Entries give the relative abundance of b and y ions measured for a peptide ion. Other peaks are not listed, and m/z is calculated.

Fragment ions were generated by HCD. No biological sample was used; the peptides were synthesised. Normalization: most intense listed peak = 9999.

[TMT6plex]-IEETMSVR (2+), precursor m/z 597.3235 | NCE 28
	175.1190/9999 (y_1)
	274.1874/800 (y_2)
	343.2543/3100 (b_1)
	361.2194/700 (y_3)
	472.2969/2400 (b_2)
	492.2599/700 (y_4)
	593.3076/3601 (y_5)
	601.3395/4299 (b_3)
	702.3871/5698 (b_4)
	722.3502/2700 (y_6)
	833.4276/4199 (b_5)
	851.3928/5297 (y_7)
	920.4597/6298 (b_6)

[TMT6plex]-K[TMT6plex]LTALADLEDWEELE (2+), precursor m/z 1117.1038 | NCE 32
	148.0604/300 (y_1)
	261.1445/400 (y_2)
	586.3762/3798 (b_7(2+))
	587.4281/500 (b_1)
	642.9182/1200 (b_8(2+))
	700.5121/300 (b_2)
	705.3090/100 (y_5)
	707.4395/1800 (b_9(2+))
	764.9530/9999 (b_10(2+))
	801.5599/400 (b_3)
	857.9926/1999 (b_11(2+))
	872.5970/500 (b_4)
	922.5139/3899 (b_12(2+))
	985.6810/600 (b_5)
	987.0352/4199 (b_13(2+))
	1043.5773/500 (b_14(2+))
	1056.7181/500 (b_6)
	1171.7451/1000 (b_7)
	1284.8291/400 (b_8)
	1413.8717/500 (b_9)
	1528.8987/600 (b_10)

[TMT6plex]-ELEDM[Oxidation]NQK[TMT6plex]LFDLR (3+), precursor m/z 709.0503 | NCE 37
	175.1190/1800 (y_1)
	288.2030/9999 (y_2)
	359.2128/1200 (b_1)
	403.2299/200 (y_3)
	472.2969/500 (b_2)
	550.2984/200 (y_4)
	601.3395/700 (b_3)
	631.8746/300 (y_8(2+))
	663.3824/300 (y_5)
	705.3923/200 (y_9(2+))
	716.3664/2199 (b_4)
	731.8842/200 (b_8(2+))
	919.4739/700 (b_11(2+))
	1262.7418/100 (y_8)

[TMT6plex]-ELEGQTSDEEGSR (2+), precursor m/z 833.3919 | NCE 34
	175.1190/3100 (y_1)
	319.1725/6498 (y_3)
	359.2128/7099 (b_1)
	448.2150/3798 (y_4)
	472.2969/3501 (b_2)
	577.2576/9999 (y_5)
	601.3395/6201 (b_3)
	779.3166/1000 (y_7)
	786.4195/3000 (b_5)
	880.3643/1300 (y_8)
	887.4672/1700 (b_6)
	1065.4443/5097 (y_10)
	1089.5261/6498 (b_8)
	1194.4869/2400 (y_11)
	1218.5687/2900 (b_9)
	1307.5709/3401 (y_12)
	1347.6113/2500 (b_10)

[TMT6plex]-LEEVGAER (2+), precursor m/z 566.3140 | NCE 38
	175.1190/9999 (y_1)
	304.1616/400 (y_2)
	343.2543/2400 (b_1)
	375.1987/400 (y_3)
	432.2201/1000 (y_4)
	472.2969/2700 (b_2)
	531.2885/3501 (y_5)
	601.3395/6498 (b_3)
	660.3311/1999 (y_6)
	700.4079/2099 (b_4)
	757.4293/5097 (b_5)
	789.3737/2600 (y_7)
	828.4664/3501 (b_6)
	957.5090/2800 (b_7)

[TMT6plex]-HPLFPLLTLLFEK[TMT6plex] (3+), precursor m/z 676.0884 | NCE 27
	362.7208/435 (b_4(2+))
	367.2291/435 (b_1)
	376.2757/3479 (y_1)
	411.2472/870 (b_5(2+))
	467.7892/2610 (b_6(2+))
	505.3183/5219 (y_2)
	524.3312/3044 (b_7(2+))
	574.8551/5219 (b_8(2+))
	577.3660/870 (b_3)
	631.3972/2610 (b_9(2+))
	651.9153/435 (y_9(2+))
	652.3867/9999 (y_3)
	687.9391/1739 (b_10(2+))
	724.4344/2174 (b_4)
	725.4496/435 (y_10(2+))
	765.4708/4782 (y_4)
	878.5549/870 (y_5)
	979.6025/870 (y_6)

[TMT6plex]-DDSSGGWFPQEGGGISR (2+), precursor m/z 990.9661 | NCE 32
	175.1190/2300 (y_1)
	262.1510/700 (y_2)
	345.1971/3401 (b_1)
	375.2350/200 (y_3)
	432.2565/500 (y_4)
	460.2241/9101 (b_2)
	489.2780/600 (y_5)
	546.2994/5800 (y_6)
	547.2561/1400 (b_3)
	634.2881/1700 (b_4)
	675.3420/1100 (y_7)
	691.3096/1400 (b_5)
	748.3311/3000 (b_6)
	803.4006/500 (y_8)
	900.4534/9999 (y_9)
	934.4104/6298 (b_7)
	1047.5217/3200 (y_10)
	1081.4788/8598 (b_8)
	1178.5316/200 (b_9)
	1233.6011/800 (y_11)
	1290.6226/900 (y_12)
	1306.5901/700 (b_10)
	1347.6440/1400 (y_13)
	1434.6760/1100 (y_14)
	1435.6327/1700 (b_11)
	1492.6542/200 (b_12)
	1521.7081/3701 (y_15)
	1606.6971/200 (b_14)
	1636.7350/1100 (y_16)
	1719.7812/200 (b_15)
	1806.8132/300 (b_16)

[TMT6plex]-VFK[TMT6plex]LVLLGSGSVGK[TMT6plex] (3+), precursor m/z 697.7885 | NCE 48
	329.2386/5097 (b_1)
	376.2757/2800 (y_1)
	417.2861/8500 (b_3(2+))
	433.2972/7099 (y_2)
	473.8281/9999 (b_4(2+))
	476.3070/2400 (b_2)
	523.3624/7699 (b_5(2+))
	532.3656/1899 (y_3)
	579.9044/2500 (b_6(2+))
	619.3976/1200 (y_4)
	636.4464/600 (b_7(2+))
	664.9572/300 (b_8(2+))
	708.4731/200 (b_9(2+))
	736.9839/100 (b_10(2+))
	820.4726/2199 (y_7)
	833.5649/1600 (b_3)
	933.5566/900 (y_8)
	946.6490/1000 (b_4)
	1045.7174/500 (b_5)
	1145.7091/200 (y_10)
	1158.8015/300 (b_6)
	1258.7932/100 (y_11)

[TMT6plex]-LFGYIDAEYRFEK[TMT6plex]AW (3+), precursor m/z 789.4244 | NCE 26
	343.2543/833 (b_1)
	614.8375/5834 (y_7(2+))
	714.8773/9999 (y_9(2+))
	938.5185/3332 (b_6)
	1012.5094/833 (y_14(2+))

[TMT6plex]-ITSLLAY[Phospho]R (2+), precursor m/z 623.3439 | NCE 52
	175.1190/9999 (y_1)
	343.2543/5000 (b_1)
	418.1486/1300 (y_2)
	444.3019/4099 (b_2)
	489.1857/1300 (y_3)
	531.3340/9301 (b_3)
	602.2698/1100 (y_4)
	644.4180/3401 (b_4)
	715.3539/500 (y_5)
	757.5021/1000 (b_5)
	802.3859/600 (y_6)
	903.4335/400 (y_7)

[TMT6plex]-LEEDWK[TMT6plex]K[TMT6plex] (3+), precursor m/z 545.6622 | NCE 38
	343.2543/1200 (b_1)
	367.2704/300 (y_2(2+))
	376.2757/2300 (y_1)
	460.3101/9999 (y_3(2+))
	472.2969/1000 (b_2)
	517.8236/900 (y_4(2+))
	582.3448/900 (y_5(2+))
	601.3395/600 (b_3)
	630.3555/800 (b_6(2+))
	646.8661/1800 (y_6(2+))
	716.3664/5400 (b_4)
	733.5336/300 (y_2)
	902.4457/200 (b_5)

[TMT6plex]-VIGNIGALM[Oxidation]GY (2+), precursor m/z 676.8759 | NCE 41
	182.0812/600 (y_1)
	239.1026/400 (y_2)
	329.2386/2199 (b_1)
	386.1380/600 (y_3)
	442.3227/1500 (b_2)
	499.3441/1200 (b_3)
	613.3871/9999 (b_4)
	726.4711/1700 (b_5)
	783.4926/6801 (b_6)
	854.5297/6401 (b_7)
	967.6138/700 (b_8)

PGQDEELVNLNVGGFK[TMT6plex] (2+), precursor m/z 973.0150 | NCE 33
	155.0815/500 (b_2)
	283.1401/4199 (b_3)
	376.2757/4399 (y_1)
	398.1670/6201 (b_4)
	523.3442/1400 (y_2)
	527.2096/2500 (b_5)
	580.3656/2500 (y_3)
	637.3871/9999 (y_4)
	656.2522/3300 (b_6)
	736.4555/3501 (y_5)
	769.3363/3000 (b_7)
	850.4984/5400 (y_6)
	868.4047/1700 (b_8)
	963.5825/2900 (y_7)
	982.4476/800 (b_9)
	1077.6254/5400 (y_8)
	1095.5317/400 (b_10)
	1176.6938/2400 (y_9)
	1209.5746/100 (b_11)
	1289.7778/1000 (y_10)
	1418.8204/400 (y_11)
	1547.8630/200 (y_12)
	1790.9486/100 (y_14)

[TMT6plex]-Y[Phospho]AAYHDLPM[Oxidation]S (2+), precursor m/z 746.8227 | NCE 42
	253.0853/2700 (y_2)
	350.1380/4699 (y_3)
	458.2018/2500 (b_5(2+))
	463.2221/200 (y_4)
	473.1999/1500 (b_1)
	515.7153/9999 (b_6(2+))
	544.2370/2099 (b_2)
	572.2573/300 (b_7(2+))
	615.2741/3000 (b_3)
	620.7837/200 (b_8(2+))
	778.3374/3999 (b_4)
	915.3964/600 (b_5)
	1030.4233/2800 (b_6)
	1143.5073/100 (b_7)